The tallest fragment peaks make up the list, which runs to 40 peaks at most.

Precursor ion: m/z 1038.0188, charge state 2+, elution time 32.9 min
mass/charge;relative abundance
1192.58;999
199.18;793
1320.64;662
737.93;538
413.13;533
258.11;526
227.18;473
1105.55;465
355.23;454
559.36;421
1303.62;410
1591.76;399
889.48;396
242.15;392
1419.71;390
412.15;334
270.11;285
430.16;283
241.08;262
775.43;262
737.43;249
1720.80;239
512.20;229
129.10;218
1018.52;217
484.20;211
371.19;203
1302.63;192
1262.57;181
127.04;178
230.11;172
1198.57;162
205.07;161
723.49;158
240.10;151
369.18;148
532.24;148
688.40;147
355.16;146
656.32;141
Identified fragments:
m/z 559.36: y5
m/z 688.40: y6 +E
m/z 775.43: y7 +S
m/z 889.48: y8 +N
m/z 1018.52: y9 +E
m/z 1105.55: y10 +S
m/z 1192.58: y11 +S
m/z 1320.64: y12 +Q
m/z 1419.71: y13 +V
m/z 1591.76: y15 +GD
m/z 1720.80: y16 +E
m/z 227.18: b2 +IL
m/z 355.23: b3 +Q
m/z 656.32: b6 +EGD
m/z 1302.63: y12-H2O
m/z 1303.62: y12-NH3
m/z 199.18: a2
m/z 230.11: int QE-CO
m/z 240.10: int QE-H2O
m/z 242.15: int LQ
m/z 258.11: int QE
m/z 371.19: int LQE
m/z 430.16: int QEGD
Rank 1: ILQEGDVQSSENSERIGIT
Estimated probability: 99%
Modified residues: none; Molecular formula: C85H143N25O35; Monoisotopic mass: 2074.0178 Da; Intensity explained: 68%; Bonds covered: 12 of 18; Precursor neutral mass: 2074.023 Da; Termini: one end was not made by the enzyme; Order taken from the database: G5-D6, R15-T19

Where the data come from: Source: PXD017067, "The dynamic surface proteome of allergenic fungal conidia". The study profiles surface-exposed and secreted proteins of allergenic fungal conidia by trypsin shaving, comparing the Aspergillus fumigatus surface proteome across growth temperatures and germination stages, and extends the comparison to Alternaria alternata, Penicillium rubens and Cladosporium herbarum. Conditions of this sample: organism: Alternaria alternata; material: resting conidia. The proteins underwent trypsin digestion. Measured on Q Exactive.